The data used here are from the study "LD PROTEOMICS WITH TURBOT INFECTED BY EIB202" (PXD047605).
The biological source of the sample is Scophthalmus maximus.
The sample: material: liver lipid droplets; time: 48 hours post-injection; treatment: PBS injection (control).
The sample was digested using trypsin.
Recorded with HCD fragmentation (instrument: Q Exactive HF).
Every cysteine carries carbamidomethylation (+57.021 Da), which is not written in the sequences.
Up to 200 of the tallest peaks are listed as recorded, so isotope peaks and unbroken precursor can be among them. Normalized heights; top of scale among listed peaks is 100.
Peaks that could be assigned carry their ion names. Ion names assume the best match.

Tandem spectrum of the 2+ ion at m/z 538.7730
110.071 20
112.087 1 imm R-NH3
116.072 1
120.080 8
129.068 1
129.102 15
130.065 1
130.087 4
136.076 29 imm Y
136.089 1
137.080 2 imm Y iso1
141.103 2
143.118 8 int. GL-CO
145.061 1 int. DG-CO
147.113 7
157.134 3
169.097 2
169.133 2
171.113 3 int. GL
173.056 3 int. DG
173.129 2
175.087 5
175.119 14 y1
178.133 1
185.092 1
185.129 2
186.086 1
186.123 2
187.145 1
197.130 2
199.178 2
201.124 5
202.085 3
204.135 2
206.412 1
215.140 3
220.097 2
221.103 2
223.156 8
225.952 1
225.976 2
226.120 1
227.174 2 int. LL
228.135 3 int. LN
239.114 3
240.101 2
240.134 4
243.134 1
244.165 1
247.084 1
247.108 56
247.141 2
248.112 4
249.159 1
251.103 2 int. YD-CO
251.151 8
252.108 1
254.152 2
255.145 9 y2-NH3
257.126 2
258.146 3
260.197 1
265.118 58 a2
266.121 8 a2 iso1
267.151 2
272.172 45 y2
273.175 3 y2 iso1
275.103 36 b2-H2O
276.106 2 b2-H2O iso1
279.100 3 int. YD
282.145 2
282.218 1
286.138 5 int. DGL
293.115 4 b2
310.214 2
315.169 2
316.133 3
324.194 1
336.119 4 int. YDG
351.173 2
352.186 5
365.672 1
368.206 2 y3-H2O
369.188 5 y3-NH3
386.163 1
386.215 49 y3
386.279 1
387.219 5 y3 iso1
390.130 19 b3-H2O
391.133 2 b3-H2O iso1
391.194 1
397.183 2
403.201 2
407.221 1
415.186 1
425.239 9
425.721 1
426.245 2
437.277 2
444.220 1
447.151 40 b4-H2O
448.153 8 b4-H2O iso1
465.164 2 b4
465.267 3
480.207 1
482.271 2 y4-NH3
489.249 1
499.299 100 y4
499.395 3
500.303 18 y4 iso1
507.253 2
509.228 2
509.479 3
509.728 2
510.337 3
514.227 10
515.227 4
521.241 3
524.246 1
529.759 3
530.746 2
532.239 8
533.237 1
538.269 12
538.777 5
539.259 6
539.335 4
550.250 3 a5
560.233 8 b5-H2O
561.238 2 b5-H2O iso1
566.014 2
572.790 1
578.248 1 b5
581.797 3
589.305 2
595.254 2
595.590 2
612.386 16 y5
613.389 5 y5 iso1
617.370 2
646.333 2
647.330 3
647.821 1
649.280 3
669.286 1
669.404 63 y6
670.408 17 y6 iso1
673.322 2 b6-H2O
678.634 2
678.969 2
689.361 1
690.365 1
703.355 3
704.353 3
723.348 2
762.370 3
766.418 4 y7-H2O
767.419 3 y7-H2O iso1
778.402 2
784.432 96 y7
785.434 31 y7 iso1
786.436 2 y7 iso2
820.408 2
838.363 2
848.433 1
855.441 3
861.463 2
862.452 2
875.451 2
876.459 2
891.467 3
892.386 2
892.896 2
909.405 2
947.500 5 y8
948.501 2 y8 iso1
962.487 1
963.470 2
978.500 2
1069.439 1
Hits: {"EYDGLLNPR": 0.99}
Chemical formula: C47H73N13O16
Error: +1.5 ppm
Intensity explained: 65%
Precursor neutral mass: 1075.531 Da
Stretches of unproven order: none